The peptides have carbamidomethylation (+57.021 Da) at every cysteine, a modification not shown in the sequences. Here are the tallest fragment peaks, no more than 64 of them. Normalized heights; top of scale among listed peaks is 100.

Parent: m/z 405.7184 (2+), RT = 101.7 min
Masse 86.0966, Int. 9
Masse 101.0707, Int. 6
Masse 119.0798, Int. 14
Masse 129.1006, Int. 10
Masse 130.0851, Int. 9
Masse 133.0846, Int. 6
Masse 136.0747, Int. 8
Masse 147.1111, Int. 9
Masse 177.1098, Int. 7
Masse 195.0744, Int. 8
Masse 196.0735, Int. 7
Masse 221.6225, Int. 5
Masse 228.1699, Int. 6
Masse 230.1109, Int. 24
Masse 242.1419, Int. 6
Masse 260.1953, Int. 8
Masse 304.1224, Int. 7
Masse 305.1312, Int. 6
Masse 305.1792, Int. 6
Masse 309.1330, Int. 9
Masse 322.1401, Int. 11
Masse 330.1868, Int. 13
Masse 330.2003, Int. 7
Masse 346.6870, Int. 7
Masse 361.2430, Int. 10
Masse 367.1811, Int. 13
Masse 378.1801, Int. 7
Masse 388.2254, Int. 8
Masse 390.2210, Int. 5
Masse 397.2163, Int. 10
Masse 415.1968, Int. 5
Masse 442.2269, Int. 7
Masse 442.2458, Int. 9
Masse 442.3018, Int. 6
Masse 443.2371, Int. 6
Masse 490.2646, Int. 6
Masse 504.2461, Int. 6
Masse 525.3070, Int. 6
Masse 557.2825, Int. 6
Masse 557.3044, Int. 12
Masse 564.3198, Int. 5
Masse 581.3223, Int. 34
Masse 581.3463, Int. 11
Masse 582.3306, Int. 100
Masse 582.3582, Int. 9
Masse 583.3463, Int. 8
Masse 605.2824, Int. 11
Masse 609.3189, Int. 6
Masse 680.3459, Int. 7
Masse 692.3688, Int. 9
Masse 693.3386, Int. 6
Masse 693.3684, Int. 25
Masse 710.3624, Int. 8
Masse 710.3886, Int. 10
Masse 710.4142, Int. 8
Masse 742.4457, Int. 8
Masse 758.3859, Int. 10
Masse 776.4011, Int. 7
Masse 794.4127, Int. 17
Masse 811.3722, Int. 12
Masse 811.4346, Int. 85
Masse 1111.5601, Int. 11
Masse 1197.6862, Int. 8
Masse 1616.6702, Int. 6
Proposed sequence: TQGYTIK (probable)
Molecular formula: C36H59N9O12
Precursor error: -7.5 ppm
Share of listed intensity explained: 17%
Backbone bonds with an ion: 4 of 6
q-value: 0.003
Peak annotations: 147.1111 y_1+; 260.1953 y_2+; 361.2430 y_3+; 581.3223 y_5+; 230.1109 b_2+; 129.1006 y_1-H2O+; 130.0851 y_1-NH3+; 86.0966 Imm-L/I; 101.0707 Imm-Q; 136.0747 Imm-Y

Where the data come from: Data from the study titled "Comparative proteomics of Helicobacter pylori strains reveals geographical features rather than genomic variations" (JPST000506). Recorded for this sample: organism: Helicobacter pylori. The protease here was trypsin.